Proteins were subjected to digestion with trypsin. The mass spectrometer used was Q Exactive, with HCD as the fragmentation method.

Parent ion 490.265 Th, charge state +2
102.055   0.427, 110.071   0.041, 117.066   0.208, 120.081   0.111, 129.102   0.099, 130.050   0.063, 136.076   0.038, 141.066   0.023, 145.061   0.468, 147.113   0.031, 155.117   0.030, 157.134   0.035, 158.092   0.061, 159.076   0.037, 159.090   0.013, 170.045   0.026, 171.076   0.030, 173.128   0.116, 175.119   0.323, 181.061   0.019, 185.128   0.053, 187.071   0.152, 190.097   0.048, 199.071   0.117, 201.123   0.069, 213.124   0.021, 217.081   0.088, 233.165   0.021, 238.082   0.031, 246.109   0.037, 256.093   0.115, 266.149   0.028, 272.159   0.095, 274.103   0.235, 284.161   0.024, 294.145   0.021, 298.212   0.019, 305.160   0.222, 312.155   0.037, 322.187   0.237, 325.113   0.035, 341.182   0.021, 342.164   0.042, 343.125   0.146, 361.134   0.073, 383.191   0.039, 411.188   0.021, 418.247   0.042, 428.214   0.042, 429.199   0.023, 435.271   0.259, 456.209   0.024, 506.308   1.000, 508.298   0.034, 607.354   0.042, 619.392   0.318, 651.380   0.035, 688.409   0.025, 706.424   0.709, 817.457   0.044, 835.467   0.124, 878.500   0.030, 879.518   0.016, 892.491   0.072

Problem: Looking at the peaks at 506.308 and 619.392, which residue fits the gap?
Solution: Measured gap 113.084 versus residue mass 113.084: a match to leucine or isoleucine (L/I).

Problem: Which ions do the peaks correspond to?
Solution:
imm E: 102.055
a2+: 117.066
imm F: 120.081
b2+: 145.061
int IA-CO: 157.134
y1-NH3+: 158.092
int GE-CO: 159.076
int SI-CO: 173.128
y1+: 175.119
int IA: 185.128
int GE: 187.071
int ES-H2O: 199.071
int SI: 201.123
int ES: 217.081
a3+: 246.109
b3-H2O+: 256.093
int SIA: 272.159
b3+: 274.103
int IAI: 298.212
y2-NH3+: 305.160
y2+: 322.187
b4-H2O+: 343.125
b4+: 361.134
y3-NH3+: 418.247
y3+: 435.271
b5-H2O+: 456.209
y4+: 506.308
y5+: 619.392
y6-H2O+: 688.409
y6+: 706.424
y7-H2O+: 817.457
y7+: 835.467
y8+: 892.491

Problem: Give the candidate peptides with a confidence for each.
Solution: SGESIAIFR
Reliability: 99%

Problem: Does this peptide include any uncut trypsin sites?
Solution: There are none.

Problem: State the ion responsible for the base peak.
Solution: m/z: 506.308 | Ion: y4+ | Description: the last 4 residues (AIFR), charge 1+

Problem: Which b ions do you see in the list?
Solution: b2, b3 and b4.